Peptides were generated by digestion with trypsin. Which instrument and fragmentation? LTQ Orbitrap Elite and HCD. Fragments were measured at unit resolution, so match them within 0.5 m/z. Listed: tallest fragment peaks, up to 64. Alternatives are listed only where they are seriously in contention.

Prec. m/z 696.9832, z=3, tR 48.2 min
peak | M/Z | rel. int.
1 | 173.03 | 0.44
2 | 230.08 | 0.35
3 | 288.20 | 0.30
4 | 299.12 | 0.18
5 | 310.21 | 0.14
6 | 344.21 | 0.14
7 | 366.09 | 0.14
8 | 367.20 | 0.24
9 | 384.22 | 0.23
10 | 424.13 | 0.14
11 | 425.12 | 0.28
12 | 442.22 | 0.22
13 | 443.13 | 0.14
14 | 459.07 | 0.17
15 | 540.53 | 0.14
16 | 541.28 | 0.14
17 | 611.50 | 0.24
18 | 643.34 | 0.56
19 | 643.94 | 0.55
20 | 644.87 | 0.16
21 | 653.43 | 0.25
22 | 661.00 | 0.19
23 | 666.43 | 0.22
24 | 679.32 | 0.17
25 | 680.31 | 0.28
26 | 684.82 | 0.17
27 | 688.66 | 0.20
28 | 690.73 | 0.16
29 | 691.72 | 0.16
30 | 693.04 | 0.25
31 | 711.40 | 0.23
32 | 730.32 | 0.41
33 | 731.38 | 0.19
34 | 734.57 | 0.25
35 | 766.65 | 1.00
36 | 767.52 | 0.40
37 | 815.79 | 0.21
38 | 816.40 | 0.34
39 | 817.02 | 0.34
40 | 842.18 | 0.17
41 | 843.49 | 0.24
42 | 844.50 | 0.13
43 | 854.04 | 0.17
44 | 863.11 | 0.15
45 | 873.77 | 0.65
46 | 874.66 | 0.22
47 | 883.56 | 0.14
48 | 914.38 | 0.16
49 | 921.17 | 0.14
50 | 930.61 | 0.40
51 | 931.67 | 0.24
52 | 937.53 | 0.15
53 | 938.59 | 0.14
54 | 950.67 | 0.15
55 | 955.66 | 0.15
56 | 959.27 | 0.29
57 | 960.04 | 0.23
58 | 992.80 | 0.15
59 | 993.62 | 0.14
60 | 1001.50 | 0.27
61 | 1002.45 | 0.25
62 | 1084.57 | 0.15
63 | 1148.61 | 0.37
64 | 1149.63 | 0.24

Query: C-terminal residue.
Lysine, K.

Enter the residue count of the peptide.
Its length is 19 residues.

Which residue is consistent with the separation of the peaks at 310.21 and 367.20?
Measured gap 56.99 versus residue mass 57.02: a match to glycine (G).

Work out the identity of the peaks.
310.21 y2 +YK; 367.20 y3 +G; 730.32 y6 +TM(+15.99)D; 843.49 y7 +I; 914.38 y8 +A; 1001.50 y9 +S; 1148.61 y10 +F; 643.34 y11 2+ +H; 693.04 y12 2+ +V; 766.65 y13 2+ +F; 816.40 y14 2+ +V; 873.77 y15 2+ +D; 930.61 y16 2+ +N; 959.27 y17 2+ +G; 173.03 b2 +DG; 230.08 b3 +G; 344.21 b4 +N; 459.07 b5 +D; 680.31 b13 2+; 731.38 y6 13C; 844.50 y7 13C; 1149.63 y10 13C

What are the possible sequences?
DGGNDVFVHFSAITM(+15.99)DGYK
ID confidence: confident